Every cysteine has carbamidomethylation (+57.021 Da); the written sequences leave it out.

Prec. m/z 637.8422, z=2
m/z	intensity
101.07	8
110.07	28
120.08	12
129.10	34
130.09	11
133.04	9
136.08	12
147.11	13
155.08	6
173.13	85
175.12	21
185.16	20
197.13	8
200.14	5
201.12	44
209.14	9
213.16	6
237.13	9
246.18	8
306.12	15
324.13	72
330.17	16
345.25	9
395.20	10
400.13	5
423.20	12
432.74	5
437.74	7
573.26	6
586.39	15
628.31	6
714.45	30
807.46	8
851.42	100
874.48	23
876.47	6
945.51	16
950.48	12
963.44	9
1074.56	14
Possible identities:
1. SIEACGAAGLVVK 0.99
Elemental formula: C54H95N15O18S
Monoisotopic mass: 1273.6700 Da
Taxon: Bacillus atrophaeus
Precursor neutral mass: 1273.670 Da
Fragment ions:
- 173.13: a2
- 201.12: b2
- 129.10: y1-H2O
- 714.45: y8
- 874.48: y9
- 945.51: y10
- 330.17: b3
- 586.39: y6
- 1074.56: y11
- 147.11: y1
- 130.09: y1-NH3
- 133.04: Imm-C(cam)
- 345.25: y3
- 246.18: y2
- 437.74: y9²⁺

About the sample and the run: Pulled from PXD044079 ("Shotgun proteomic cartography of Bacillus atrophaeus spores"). The sample is from Bacillus atrophaeus ATCC 9372. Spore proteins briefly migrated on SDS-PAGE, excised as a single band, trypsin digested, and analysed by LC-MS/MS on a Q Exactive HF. Conditions of this sample: strain: ATCC 9372; material: spores; extract: SDS-PAGE single band, trypsin digest. Protease used: trypsin. The spectra were recorded on Q Exactive HF.